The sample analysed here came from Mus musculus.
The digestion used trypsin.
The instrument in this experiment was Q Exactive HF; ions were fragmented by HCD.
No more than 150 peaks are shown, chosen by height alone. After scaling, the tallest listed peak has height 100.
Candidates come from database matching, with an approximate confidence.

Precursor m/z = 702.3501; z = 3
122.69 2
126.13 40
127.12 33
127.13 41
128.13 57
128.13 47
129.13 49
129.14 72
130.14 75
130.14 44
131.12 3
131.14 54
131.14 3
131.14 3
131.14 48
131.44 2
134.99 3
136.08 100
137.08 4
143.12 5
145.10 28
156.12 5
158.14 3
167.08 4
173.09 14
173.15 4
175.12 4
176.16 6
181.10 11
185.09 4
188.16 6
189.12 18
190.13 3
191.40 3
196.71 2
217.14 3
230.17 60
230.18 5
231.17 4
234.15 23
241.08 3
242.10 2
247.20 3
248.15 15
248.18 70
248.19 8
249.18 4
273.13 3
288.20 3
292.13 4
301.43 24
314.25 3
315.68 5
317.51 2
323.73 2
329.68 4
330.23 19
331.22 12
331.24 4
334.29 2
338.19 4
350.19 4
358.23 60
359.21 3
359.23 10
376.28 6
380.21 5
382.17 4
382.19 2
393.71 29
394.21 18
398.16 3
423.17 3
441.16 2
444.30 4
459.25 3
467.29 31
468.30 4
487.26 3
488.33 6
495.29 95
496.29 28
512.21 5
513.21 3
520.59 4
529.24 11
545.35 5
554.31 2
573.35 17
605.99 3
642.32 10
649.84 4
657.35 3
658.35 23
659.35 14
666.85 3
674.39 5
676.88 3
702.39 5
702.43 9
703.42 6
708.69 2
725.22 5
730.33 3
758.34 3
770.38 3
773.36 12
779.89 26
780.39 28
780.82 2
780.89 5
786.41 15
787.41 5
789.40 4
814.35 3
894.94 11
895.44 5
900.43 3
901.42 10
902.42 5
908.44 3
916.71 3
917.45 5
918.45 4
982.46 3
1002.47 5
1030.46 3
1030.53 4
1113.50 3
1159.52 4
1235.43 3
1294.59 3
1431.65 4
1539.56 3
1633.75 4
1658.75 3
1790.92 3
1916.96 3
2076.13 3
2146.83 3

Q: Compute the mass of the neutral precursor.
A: Subtract 1.00728 from the m/z and multiply the result by 3: 2104.028 Da.

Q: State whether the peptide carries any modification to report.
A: Yes, it is modified: a TMT 6/10/11-plex tag on the N-terminus.

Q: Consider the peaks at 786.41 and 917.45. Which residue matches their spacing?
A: For a gap of 131.04, the match is methionine (M), with residue mass 131.04.

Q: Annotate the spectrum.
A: 126.13 -> reporter, 127.12 -> reporter, 127.13 -> reporter, 128.13 -> reporter, 128.13 -> reporter, 129.13 -> reporter, 129.14 -> reporter, 130.14 -> reporter, 130.14 -> reporter, 131.14 -> reporter, 131.14 -> reporter, 131.14 -> reporter, 131.14 -> reporter, 136.08 -> Imm-Y, 137.08 -> Imm-Y isotope, 145.10 -> TA-CO internal, 173.09 -> TA internal, 189.12 -> y2, 190.13 -> y2 isotope, 230.17 -> whole tag, 231.17 -> whole tag isotope, 248.15 -> b2^2, 292.13 -> YQ internal, 329.68 -> b3^2, 330.23 -> a1, 331.24 -> a1 isotope, 358.23 -> b1, 359.23 -> b1 isotope, 393.71 -> b4^2, 394.21 -> b4^2 isotope, 423.17 -> YQM internal, 467.29 -> a2, 468.30 -> a2 isotope, 495.29 -> b2, 496.29 -> b2 isotope, 529.24 -> QRED internal, 658.35 -> b3, 659.35 -> b3 isotope, 779.89 -> b10^2, 780.39 -> b10^2 isotope, 780.89 -> b10^2 2nd isotope, 786.41 -> b4, 787.41 -> b4 isotope, 900.43 -> b5-NH3, 908.44 -> b12^2, 917.45 -> b5, 918.45 -> b5 isotope, 1030.53 -> b6

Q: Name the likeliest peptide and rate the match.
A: [TMT6plex]-QHYQMIQREDQETAV
Estimated probability: 0.99